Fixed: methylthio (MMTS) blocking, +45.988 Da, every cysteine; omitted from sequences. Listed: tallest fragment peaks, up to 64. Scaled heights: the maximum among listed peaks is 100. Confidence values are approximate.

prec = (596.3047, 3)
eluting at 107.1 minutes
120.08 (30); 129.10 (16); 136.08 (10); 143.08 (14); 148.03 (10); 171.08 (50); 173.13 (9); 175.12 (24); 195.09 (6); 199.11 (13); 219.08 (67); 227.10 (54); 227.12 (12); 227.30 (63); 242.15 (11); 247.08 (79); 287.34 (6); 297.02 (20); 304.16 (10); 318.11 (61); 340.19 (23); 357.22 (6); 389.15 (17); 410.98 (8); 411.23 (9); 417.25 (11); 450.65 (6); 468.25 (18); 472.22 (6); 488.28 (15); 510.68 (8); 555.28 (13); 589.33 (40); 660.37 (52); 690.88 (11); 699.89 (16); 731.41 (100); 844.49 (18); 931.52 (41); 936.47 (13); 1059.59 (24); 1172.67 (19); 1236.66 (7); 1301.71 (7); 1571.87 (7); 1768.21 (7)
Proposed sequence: DMAAPELQSLAATALER, 0.99
Modifications: none
Chemical formula: C75H127N21O27S
Theoretical neutral mass: 1785.8931 Da
Precursor error: -0.5 ppm
Cleavages seen: 15 of 16
Order not shown by the fragments: D1-M2
Peak identities:
  175.12 y1
  304.16 y2
  417.25 y3
  488.28 y4
  589.33 y5
  660.37 y6
  731.41 y7
  844.49 y8
  931.52 y9
  1059.59 y10
  1172.67 y11
  1301.71 y12
  699.89 y13 2+
  247.08 b2
  318.11 b3
  389.15 b4
  690.88 y13-H2O 2+
  219.08 a2
  143.08 internal AA
  199.11 internal PE-CO
  227.10 internal PE
  242.15 internal LQ
  340.19 internal PEL
  357.22 internal LAAT
  411.23 internal APEL
  468.25 internal PELQ
  555.28 internal PELQS

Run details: Taxonomy: Arabidopsis thaliana. The sample: strain: Col-0; material: seedlings, 7-day-old; extract: streptavidin pull-down of biotinylated proteins, on-bead trypsin digest. Digestion: trypsin. The peptide ions were fragmented by HCD; the mass spectrometer was Orbitrap Exploris 480.